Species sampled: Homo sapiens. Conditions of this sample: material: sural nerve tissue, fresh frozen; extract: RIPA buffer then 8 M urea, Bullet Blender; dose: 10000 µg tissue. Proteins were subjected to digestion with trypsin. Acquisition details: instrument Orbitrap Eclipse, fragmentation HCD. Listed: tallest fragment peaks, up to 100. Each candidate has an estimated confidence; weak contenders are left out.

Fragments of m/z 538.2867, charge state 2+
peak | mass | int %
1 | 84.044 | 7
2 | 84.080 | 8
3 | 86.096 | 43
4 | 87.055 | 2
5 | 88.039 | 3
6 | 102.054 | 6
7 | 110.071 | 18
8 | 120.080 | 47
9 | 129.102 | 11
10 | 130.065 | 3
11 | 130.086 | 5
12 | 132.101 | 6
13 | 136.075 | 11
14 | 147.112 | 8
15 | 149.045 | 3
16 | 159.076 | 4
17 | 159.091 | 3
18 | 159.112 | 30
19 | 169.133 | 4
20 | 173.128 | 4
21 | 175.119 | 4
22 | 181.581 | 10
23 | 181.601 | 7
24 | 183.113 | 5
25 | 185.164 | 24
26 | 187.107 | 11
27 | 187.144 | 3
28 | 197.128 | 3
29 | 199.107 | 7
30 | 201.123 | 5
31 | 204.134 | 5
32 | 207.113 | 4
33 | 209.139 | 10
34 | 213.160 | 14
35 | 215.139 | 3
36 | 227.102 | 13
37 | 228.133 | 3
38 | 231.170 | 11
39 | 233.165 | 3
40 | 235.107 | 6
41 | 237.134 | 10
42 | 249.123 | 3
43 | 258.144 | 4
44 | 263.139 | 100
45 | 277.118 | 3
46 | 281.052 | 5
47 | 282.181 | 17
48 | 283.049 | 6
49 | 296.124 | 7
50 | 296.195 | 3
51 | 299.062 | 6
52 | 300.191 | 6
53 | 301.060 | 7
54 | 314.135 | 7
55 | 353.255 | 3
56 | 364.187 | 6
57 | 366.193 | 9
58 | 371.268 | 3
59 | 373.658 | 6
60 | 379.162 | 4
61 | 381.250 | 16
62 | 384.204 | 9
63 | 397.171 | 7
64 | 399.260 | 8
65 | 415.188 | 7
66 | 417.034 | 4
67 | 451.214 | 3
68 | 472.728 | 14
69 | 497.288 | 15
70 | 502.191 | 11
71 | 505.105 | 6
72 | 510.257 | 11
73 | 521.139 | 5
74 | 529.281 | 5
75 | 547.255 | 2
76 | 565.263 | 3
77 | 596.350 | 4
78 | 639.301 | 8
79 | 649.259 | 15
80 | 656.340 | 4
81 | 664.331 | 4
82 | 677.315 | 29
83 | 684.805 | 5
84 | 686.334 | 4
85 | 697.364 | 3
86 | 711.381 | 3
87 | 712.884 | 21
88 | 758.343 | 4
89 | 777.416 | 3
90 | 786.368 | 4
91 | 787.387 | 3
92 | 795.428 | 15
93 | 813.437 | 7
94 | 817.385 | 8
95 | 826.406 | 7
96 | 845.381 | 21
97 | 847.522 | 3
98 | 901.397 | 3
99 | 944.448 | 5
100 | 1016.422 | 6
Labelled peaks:
mz,ion
263.14,y2
364.19,y3
451.21,y4
677.32,y6
213.16,b2
300.19,b3
399.26,b4
813.44,b8
282.18,b3-H2O
381.25,b4-H2O
795.43,b8-H2O
185.16,a2
371.27,a4
529.28,prec-H2O 2+
296.12,PES-H2O internal
314.14,PES internal
84.04,imm(E-H2O)
86.10,imm(L/I)
102.05,imm(E)
120.08,imm(F)
Proposed sequence: VLSVPESTPF
Match confidence: 99%
Modified residues: none | Chemical formula: C50H78N10O16 | Theoretical neutral mass: 1074.5597 Da | Precursor mass error: -0.8 ppm | Share of listed intensity explained: 41% | Bonds covered: 6 of 9 | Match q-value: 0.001 | Organism: Homo sapiens | Measured neutral mass: 1074.559 Da | Peptide ends: one end was not made by the enzyme | Residues whose order the peaks leave open: V1-L2, P5-E6, P9-F10